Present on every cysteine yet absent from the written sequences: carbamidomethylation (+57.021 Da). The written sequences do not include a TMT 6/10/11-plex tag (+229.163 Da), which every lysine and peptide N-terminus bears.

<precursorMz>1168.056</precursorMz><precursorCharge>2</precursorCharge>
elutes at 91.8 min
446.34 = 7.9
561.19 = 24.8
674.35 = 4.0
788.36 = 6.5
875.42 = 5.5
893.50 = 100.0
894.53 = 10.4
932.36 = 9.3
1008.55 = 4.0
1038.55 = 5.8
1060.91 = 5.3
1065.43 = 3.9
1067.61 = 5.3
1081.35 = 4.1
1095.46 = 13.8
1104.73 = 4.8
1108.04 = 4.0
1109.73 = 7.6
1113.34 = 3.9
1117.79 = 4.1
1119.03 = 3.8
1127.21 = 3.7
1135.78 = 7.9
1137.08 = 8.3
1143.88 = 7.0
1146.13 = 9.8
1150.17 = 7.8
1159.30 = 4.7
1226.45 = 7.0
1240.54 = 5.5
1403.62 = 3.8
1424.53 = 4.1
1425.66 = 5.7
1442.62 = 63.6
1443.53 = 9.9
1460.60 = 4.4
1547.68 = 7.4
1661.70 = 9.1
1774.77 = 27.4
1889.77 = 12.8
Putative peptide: TDDINSGYMTDGGLNLYTR, 0.99
PTMs: only the fixed ones
Chemical formula: C96[13C]4H156N25[15N]O36S
Explained intensity: 77%
Backbone bonds with an ion: 10 of 18
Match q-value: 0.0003
Observed mass: 2334.097 Da
Residues whose order the peaks leave open: T1-D2, G12-R19
Labelled peaks: 446.34 [b2]; 561.19 [b3]; 674.35 [b4]; 788.36 [b5]; 893.50 [y8]; 894.53 [y8 13C]; 932.36 [b7]; 1008.55 [y9]; 1067.61 [a8]; 1095.46 [b8]; 1226.45 [b9]; 1240.54 [y11]; 1403.62 [y12]; 1424.53 [b11-H2O]; 1425.66 [b11-NH3]; 1442.62 [b11]; 1443.53 [b11 13C]; 1460.60 [y13]; 1547.68 [y14]; 1661.70 [y15]; 1774.77 [y16]; 1889.77 [y17]

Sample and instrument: The sample is from Homo sapiens. Sample conditions: fraction: 18. The digest was prepared with trypsin. How were the spectra acquired? On Orbitrap Fusion Lumos, using CID. Fragments were measured at unit resolution, so match them within 0.5 m/z.